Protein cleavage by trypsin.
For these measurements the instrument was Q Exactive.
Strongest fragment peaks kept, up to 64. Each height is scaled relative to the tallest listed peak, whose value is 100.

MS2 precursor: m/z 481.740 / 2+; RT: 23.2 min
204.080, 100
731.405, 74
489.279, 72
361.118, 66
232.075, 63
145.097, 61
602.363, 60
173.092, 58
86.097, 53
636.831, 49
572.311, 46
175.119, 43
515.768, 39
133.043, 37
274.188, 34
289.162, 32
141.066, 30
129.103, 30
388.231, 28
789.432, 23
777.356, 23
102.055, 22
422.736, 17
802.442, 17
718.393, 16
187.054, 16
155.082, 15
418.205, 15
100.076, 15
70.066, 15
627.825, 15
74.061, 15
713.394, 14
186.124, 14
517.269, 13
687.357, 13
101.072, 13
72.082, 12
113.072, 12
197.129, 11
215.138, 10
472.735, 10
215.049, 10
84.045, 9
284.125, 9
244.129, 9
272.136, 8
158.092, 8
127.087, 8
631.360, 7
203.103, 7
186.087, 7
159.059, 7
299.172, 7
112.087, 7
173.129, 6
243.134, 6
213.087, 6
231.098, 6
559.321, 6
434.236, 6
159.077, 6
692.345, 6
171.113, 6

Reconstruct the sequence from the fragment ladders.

For the precursor at m/z 481.740 in charge state 2+, the neutral mass is 961.465 Da.

y-ion series, C-terminus onward, starting at 19.018 (water plus a proton):
y1 175.119: +156.101 = R
y? 289.162: +114.043 = tentatively N, or G + G
y? 388.231: +99.069 = V
y? 489.279: +101.048 = T
y? 602.363: +113.084 = L/I
y? 731.405: +129.042 = E
y? 802.442: +71.037 = A
Step from the final y ion to the whole peptide (MH+): 160.03 = C(+57.02)

b series (read from the N-terminus; start 1.007, a proton):
b2 232.075: +231.068 = a gap that could be A + C(+57.02)
b3 361.118: +129.043 = E

That gives C(cam)AELTV(114.043 Da)R; these steps do not settle the rest. I and L are not distinguished.

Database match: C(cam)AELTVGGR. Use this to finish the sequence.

The gap of 114.043 is GG, calculated 114.043.
Whole peptide: calculated 961.465 Da, measured 961.465.

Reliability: 99%
Fragment ions: 175.119 y1, 289.162 y3, 388.231 y4, 489.279 y5, 602.363 y6, 731.405 y7, 802.442 y8, 232.075 b2, 361.118 b3, 158.092 y1-NH3, 272.136 y3-NH3, 713.394 y7-H2O, 133.043 a1, 204.080 a2, 472.735 precursor-H2O(2+), 197.129 internal LT-H2O, 215.138 internal LT, 243.134 internal EL, 72.082 imm V, 74.061 imm T, 84.045 imm E-H2O, 86.097 imm L/I, 102.055 imm E, 112.087 imm R-NH3